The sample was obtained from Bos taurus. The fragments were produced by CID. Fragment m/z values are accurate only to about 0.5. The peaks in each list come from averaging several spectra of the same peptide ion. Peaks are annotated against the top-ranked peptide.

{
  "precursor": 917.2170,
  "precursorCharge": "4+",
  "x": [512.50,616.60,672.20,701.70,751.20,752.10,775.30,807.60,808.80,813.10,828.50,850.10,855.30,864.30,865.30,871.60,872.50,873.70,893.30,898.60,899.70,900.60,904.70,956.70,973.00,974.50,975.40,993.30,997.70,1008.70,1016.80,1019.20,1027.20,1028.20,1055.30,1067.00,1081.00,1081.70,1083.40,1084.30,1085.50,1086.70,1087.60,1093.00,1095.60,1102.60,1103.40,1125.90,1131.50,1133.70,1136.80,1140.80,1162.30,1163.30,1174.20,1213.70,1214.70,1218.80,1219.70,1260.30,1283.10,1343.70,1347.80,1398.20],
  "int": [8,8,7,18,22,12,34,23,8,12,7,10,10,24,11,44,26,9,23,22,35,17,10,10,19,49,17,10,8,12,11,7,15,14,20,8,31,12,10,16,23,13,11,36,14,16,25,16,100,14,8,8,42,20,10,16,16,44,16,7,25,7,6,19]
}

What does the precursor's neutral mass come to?
It is 3664.839 Da, since (m/z − 1.00728) × 4 gives that value.

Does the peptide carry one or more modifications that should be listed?
Nope.

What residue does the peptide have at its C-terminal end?
Lysine, K.

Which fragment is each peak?
512.50: y(4)
871.60: y(7)
974.50: y(8)
1102.60: y(9)
1343.70: y(11)
1027.20: y(17)^2+
1093.00: y(28)^3+
1103.40: b(9)
616.60: b(10)^2+
701.70: b(12)^2+
751.20: b(13)^2+
807.60: b(14)^2+
864.30: b(15)^2+
899.70: b(16)^2+
973.00: b(17)^2+
1016.80: b(18)^2+
1081.00: b(19)^2+
1162.30: b(20)^2+
775.30: b(20)^3+
1283.10: b(22)^2+
1398.20: b(24)^2+
1214.70: b(10)-17
1085.50: y(9)-17 or b(9)-18
1213.70: b(10)-18 or y(10)-17
872.50: y(7) isotope
975.40: y(8) isotope

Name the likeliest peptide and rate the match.
FKDLGEEHFKGLVLIAFSQYLQQCPFDEHVK
Confidence in the match: very strong